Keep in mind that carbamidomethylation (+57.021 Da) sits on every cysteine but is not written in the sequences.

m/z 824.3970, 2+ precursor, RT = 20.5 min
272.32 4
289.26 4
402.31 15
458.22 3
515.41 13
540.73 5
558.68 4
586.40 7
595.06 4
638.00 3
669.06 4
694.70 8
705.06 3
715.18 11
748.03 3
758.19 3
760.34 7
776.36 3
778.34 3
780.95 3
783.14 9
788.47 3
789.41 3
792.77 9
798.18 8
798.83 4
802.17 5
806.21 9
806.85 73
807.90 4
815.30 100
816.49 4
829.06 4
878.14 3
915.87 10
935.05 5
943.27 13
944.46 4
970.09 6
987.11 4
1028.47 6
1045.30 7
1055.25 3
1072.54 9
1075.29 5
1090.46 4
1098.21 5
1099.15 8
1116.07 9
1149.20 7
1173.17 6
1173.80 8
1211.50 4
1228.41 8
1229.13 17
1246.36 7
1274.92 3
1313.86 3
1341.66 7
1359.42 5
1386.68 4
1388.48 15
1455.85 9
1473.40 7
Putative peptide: QMNTTENNEALLNR - 0.99
Mods: none | Elemental formula: C65H110N22O26S | Calculated monoisotopic mass: 1646.7682 Da | Precursor error: +6.8 ppm | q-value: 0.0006 | Stretches of unproven order: N3-T5
Ion assignments: 402.31 y3; 515.41 y4; 586.40 y5; 715.18 y6; 943.27 y8; 1072.54 y9; 1388.48 y12; 694.70 y12²⁺; 760.34 y13²⁺; 705.06 b6; 1246.36 b11; 1359.42 b12; 1473.40 b13; 802.17 b7-NH3; 1045.30 b9-NH3; 1116.07 b10-NH3; 1228.41 b11-H2O; 815.30 precursor-H2O²⁺; 944.46 y8 iso1

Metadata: The sample under study is from Trichococcus patagoniensis. Sample details: strain: DSM 18806T; material: cells; treatment: growth at 0 °C; extract: French press lysate, in-gel tryptic digest; fraction: gel slice c. Digestion: trypsin. MS instrument: LTQ Orbitrap | fragmentation: CID. The fragment scans are low resolution (about ±0.5 m/z).